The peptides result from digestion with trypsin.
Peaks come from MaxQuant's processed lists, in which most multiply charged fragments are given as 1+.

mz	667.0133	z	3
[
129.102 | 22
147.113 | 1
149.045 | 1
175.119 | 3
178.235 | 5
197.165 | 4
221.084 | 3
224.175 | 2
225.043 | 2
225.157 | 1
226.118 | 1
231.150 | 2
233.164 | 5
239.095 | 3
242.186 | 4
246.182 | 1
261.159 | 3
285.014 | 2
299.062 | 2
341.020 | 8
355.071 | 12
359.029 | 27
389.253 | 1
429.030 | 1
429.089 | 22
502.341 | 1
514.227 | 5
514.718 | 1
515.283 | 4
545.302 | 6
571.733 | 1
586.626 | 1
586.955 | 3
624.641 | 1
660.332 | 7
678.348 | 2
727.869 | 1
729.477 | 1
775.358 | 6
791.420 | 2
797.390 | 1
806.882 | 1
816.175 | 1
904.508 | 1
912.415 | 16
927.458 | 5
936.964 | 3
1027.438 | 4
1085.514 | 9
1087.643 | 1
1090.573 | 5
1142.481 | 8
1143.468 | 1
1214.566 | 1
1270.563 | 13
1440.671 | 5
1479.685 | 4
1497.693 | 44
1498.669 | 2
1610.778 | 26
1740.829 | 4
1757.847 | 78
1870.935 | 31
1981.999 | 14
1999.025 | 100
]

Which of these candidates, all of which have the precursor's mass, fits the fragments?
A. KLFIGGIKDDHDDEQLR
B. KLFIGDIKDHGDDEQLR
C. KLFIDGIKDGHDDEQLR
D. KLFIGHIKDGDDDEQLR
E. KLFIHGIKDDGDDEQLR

Option A.

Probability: 99%
Peak annotations: 175.119 -> y1 | 545.302 -> y4 | 660.332 -> y5 | 775.358 -> y6 | 912.415 -> y7 | 1027.438 -> y8 | 514.227 -> y8(2+) | 1142.481 -> y9 | 571.733 -> y9(2+) | 1270.563 -> y10 | 1440.671 -> y12 | 1497.693 -> y13 | 1610.778 -> y14 | 1757.847 -> y15 | 1870.935 -> y16 | 242.186 -> b2 | 389.253 -> b3 | 502.341 -> b4 | 729.477 -> b7 | 727.869 -> b13(2+) | 1479.685 -> y13-H2O | 797.390 -> y14-NH3(2+) | 1740.829 -> y15-NH3 | 927.458 -> y16-NH3(2+) | 224.175 -> b2-H2O | 225.157 -> b2-NH3 | 1999.025 -> prec | 233.164 -> internal-LF-CO | 261.159 -> internal-LF